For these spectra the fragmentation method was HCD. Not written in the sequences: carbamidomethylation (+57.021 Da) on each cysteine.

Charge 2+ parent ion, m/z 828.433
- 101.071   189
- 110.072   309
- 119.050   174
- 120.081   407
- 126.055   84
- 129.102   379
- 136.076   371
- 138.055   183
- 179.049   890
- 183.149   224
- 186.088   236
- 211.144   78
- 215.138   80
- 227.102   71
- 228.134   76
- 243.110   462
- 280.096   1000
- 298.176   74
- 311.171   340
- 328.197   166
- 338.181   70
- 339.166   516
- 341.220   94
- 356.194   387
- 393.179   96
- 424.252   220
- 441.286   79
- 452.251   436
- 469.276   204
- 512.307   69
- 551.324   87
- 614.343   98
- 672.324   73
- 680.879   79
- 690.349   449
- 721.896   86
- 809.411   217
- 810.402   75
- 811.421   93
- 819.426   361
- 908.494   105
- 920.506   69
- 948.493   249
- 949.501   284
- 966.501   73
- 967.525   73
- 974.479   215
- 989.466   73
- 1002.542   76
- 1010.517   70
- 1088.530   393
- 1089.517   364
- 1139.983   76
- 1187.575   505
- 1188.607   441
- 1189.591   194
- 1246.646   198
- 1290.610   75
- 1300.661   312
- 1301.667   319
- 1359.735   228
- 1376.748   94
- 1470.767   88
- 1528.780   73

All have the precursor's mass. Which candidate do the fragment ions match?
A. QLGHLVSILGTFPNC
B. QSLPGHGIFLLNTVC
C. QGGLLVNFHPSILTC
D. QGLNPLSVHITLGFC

C: QGGLLVNFHPSILTC.

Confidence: firm, 99%
Interpreted peaks:
a1: 101.071
imm. H: 110.072
imm. F: 120.081
y1: 179.049
b2: 186.088
int(LT): 215.138
int(GGL): 228.134
b3: 243.110
y2: 280.096
int(PSI): 298.176
a4: 328.197
b4-H2O: 338.181
b4-NH3: 339.166
int(GGLL): 341.220
b4: 356.194
y3: 393.179
b5-NH3: 452.251
b5: 469.276
int(PSILT): 512.307
b6-NH3: 551.324
y6: 690.349
y7-H2O: 809.411
p-H2O²⁺: 819.426
b9-H2O: 948.493
b9-NH3: 949.501
b9: 966.501
y8: 974.479
y9: 1088.530
y10: 1187.575
b12-NH3: 1246.646
y11: 1300.661
y11 isotope: 1301.667
b13-NH3: 1359.735
b13: 1376.748
y13: 1470.767